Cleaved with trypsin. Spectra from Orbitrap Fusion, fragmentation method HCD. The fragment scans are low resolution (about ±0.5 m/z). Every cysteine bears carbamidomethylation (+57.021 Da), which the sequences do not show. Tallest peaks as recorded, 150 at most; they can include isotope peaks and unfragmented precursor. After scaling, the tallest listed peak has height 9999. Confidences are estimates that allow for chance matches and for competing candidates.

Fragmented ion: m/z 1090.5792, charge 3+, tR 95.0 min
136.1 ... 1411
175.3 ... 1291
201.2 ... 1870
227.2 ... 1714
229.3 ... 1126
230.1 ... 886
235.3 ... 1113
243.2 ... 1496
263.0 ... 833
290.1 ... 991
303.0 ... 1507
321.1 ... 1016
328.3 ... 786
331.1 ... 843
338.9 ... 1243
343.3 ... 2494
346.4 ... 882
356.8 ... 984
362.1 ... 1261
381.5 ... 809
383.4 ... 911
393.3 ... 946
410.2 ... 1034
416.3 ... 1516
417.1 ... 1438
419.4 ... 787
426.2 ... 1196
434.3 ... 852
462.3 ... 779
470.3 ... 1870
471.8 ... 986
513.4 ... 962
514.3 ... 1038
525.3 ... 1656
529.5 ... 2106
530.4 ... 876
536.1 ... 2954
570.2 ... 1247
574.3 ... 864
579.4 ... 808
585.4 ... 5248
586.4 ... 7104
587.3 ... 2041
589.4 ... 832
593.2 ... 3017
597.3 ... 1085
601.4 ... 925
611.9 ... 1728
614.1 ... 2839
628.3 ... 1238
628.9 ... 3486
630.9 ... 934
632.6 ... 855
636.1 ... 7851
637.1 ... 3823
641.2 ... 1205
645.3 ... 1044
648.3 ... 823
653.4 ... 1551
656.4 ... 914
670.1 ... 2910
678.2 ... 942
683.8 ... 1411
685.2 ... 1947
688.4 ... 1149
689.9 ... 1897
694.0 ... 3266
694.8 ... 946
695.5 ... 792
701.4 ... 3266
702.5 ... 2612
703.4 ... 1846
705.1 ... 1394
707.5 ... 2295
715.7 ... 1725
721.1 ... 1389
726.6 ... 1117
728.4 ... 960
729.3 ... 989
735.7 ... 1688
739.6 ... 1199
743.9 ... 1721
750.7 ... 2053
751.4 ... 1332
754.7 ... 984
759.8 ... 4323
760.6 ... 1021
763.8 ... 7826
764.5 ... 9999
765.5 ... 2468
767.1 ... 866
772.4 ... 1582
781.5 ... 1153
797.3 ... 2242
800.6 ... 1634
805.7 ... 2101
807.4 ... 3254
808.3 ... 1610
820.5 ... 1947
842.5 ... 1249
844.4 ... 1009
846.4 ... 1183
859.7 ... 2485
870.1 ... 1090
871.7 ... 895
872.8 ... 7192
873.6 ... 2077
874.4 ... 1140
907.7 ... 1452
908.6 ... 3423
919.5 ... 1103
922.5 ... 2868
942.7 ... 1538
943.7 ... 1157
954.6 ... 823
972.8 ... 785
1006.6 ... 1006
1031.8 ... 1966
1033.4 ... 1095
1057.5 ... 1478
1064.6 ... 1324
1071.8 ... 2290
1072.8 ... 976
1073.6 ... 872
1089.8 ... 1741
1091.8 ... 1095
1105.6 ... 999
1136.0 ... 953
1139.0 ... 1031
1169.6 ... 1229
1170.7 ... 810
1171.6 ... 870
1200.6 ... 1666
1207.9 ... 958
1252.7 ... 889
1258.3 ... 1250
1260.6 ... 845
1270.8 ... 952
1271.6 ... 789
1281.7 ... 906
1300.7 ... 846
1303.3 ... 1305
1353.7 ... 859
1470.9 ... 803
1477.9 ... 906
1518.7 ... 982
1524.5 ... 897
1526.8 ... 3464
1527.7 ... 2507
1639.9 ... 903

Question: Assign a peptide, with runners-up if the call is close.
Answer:
* LLRPGGTLVYVTCSLLPEENDAAVDGLLQR 0.99

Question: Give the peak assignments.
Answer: 136.1: immonium Y | 175.3: y1+ | 227.2: b2+ | 303.0: y2+ | 383.4: b3+ | 416.3: y3+ | 462.3: b4-H2O+ | 529.5: y4+ | 530.4: y4+ 13C | 536.1: b10++ | 585.4: b11++ | 586.4: y5+ | 587.3: y5+ 13C | 636.1: b12++ | 695.5: b7+ | 701.4: y6+ | 759.8: b14++ | 763.8: y14++ | 800.6: y7+ | 807.4: b15-H2O++ or b15-NH3++ | 820.5: y15++ | 871.7: y8+ | 872.8: b16++ | 907.7: b9+ | 942.7: y9+ | 943.7: y9+ 13C | 1057.5: y10+ | 1171.6: y11+ | 1270.8: b12+ | 1271.6: b12+ 13C | 1300.7: y12+ | 1526.8: y14+ | 1527.7: y14+ 13C | 1639.9: y15+

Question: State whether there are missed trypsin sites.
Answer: Zero missed sites.

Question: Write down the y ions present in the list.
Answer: y1, y2, y3, y4, y5, y6, y7, y8, y9, y10, y11, y12, y14 and y15.